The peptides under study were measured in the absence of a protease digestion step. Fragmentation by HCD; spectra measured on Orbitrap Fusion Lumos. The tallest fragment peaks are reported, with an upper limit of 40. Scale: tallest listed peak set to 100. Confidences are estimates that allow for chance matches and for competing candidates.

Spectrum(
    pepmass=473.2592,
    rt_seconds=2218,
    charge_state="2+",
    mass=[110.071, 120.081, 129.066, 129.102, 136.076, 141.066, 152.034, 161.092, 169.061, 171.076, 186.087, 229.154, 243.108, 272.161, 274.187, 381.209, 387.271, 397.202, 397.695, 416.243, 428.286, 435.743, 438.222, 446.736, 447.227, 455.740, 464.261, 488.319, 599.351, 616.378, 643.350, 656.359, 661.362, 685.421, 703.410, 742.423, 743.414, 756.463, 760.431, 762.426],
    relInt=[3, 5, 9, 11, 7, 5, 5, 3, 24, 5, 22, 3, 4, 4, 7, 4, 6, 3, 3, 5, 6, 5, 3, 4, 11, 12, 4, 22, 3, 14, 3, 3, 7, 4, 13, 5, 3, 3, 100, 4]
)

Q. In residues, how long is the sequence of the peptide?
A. 9 residues in total.

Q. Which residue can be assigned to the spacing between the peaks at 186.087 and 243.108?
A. The gap is 57.021, which matches glycine (G), residue mass 57.021.

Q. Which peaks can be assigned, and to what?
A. 274.187: y2 +RV, 387.271: y3 +L, 488.319: y4 +T, 616.378: y5 +Q, 703.410: y6 +S, 760.431: y7 +G, 186.087: b2 +GQ, 243.108: b3 +G, 599.351: y5-NH3, 742.423: y7-H2O, 435.743: y8-H2O^2, 169.061: b2-NH3

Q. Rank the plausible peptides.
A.
1) GQGSQTLRV 0.99

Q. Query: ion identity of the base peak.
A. Ion: y7. m/z: 760.431. Corresponds to the last 7 residues (GSQTLRV), charge 1+.

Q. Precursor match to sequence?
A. The computed m/z is 473.2592; the error is therefore -0.1 ppm.

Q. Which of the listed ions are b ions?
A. b2 and b3.